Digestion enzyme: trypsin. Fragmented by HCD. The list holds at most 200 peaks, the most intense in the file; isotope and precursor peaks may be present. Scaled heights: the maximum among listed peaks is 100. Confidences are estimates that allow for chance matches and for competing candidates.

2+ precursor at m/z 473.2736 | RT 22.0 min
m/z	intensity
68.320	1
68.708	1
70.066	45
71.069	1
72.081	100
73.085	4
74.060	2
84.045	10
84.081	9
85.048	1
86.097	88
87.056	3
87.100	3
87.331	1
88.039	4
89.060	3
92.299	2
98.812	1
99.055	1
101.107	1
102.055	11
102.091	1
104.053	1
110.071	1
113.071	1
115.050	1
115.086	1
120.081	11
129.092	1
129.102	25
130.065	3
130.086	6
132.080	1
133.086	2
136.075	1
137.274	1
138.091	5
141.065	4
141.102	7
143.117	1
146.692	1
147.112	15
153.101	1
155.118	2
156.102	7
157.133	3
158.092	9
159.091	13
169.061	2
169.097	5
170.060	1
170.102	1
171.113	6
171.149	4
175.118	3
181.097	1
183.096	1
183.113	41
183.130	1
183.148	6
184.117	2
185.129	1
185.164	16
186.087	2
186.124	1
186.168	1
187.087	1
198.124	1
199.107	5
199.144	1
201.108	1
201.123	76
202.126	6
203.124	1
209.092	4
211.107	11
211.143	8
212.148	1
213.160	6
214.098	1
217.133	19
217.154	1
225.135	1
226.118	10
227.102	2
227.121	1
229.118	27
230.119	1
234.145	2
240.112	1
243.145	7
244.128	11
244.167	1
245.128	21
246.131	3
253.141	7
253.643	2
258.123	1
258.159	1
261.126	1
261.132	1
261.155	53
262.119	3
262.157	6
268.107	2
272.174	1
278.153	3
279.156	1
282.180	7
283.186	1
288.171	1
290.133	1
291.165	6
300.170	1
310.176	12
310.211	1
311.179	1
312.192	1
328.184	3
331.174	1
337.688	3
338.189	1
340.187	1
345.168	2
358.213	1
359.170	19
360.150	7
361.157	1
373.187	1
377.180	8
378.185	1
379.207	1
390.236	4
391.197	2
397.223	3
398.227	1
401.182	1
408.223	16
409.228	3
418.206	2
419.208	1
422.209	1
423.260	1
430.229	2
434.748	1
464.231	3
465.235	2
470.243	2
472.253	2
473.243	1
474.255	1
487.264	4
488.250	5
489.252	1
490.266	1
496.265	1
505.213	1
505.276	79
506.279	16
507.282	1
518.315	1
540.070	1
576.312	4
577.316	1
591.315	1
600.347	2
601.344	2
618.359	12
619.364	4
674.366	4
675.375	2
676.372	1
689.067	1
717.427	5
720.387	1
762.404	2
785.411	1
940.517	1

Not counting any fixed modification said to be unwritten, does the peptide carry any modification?
None.

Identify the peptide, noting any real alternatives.
EVVLPFNK (almost certain)

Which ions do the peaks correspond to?
imm(P) at 70.07 | imm(P) isotope at 71.07 | imm(V) at 72.08 | imm(V) isotope at 73.09 | imm(E-H2O) at 84.05 | imm(K-NH3) at 84.08 | imm(E-H2O) isotope at 85.05 | imm(L/I) at 86.10 | imm(N) at 87.06 | imm(L/I) isotope at 87.10 | imm(K) at 101.11 | a1 at 102.06 | imm(F) at 120.08 | y1-H2O at 129.10 | y1-NH3 at 130.09 | y1 at 147.11 | int(VV-CO) at 171.15 | int(LP-CO) at 183.15 | int(VL-CO) at 185.16 | int(VL-CO) isotope at 186.17 | int(VV) at 199.14 | a2 at 201.12 | a2 isotope at 202.13 | b2-H2O at 211.11 | int(LP) at 211.14 | int(LP) isotope at 212.15 | int(VL) at 213.16 | int(PF-CO) at 217.13 | b2 at 229.12 | b2 isotope at 230.12 | y2-H2O at 243.15 | y2-NH3 at 244.13 | int(PF) at 245.13 | int(PF) isotope at 246.13 | y4++ at 253.14 | y4++ isotope at 253.64 | y2 at 261.16 | int(FN) at 262.12 | y2 isotope at 262.16 | b3-H2O at 310.18 | int(VLP) at 310.21 | b3-H2O isotope at 311.18 | b3 at 328.18 | int(LPF) at 358.21 | int(PFN) at 359.17 | y3-NH3 at 391.20 | y3 at 408.22 | y3 isotope at 409.23 | b4-H2O at 423.26 | int(LPFN) at 472.25 | y4-H2O at 487.26 | y4-NH3 at 488.25 | y4-NH3 isotope at 489.25 | y4 at 505.28 | y4 isotope at 506.28 | y4 2nd isotope at 507.28 | y5 at 618.36 | y5 isotope at 619.36 | y6 at 717.43

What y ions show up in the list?
y1, y2, y3, y4, y5 and y6.